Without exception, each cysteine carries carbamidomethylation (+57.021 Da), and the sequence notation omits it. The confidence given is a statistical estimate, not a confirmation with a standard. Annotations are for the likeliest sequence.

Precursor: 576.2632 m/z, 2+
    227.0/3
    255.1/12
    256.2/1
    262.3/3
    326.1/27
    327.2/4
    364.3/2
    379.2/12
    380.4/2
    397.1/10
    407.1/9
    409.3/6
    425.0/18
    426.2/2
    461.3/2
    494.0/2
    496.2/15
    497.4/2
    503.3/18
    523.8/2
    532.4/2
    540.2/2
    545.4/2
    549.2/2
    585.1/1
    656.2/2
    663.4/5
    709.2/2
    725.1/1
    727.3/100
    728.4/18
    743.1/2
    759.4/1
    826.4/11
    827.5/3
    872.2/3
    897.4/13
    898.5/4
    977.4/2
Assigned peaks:
262.3	y2 +SR
409.3	y3 +M(ox)
496.2	y4 +S
727.3	y6 +CA
364.3	y6++
826.4	y7 +V
897.4	y8 +A
255.1	b2 +(+26)-LD
326.1	b3 +A
425.0	b4 +V
977.4	b9
709.2	y6-H2O
407.1	b4-H2O
872.2	b8-H2O
227.0	a2
397.1	a4
426.2	b4 isotope
497.4	y4 isotope
728.4	y6 isotope
827.5	y7 isotope
898.5	y8 isotope
Top hit: (+26)-LDAVCASM(ox)SR, 0.85
PTMs: an acetaldehyde adduct on the N-terminus and oxidation on M8 | Precursor error: +0.7 ppm | Intensity explained: 81% | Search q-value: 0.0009 | Protein match: Ribosome-associated protein quality control protein P2 (rqcP2, P71020) | Residues: 183-192 | Species: Bacillus subtilis | Neutral mass: 1150.512 Da | Order not shown by the fragments: L1-D2, C5-A6

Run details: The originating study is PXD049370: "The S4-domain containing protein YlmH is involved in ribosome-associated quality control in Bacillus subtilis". Sample species: Bacillus subtilis subsp. subtilis str. 168. The sample: strain: 168; material: cells; medium: LB; extract: anti-FLAG affinity pull-down, in-gel tryptic digest. Digestion: trypsin. Instrument | Q Exactive Plus. Fragment tolerance: 0.5 m/z.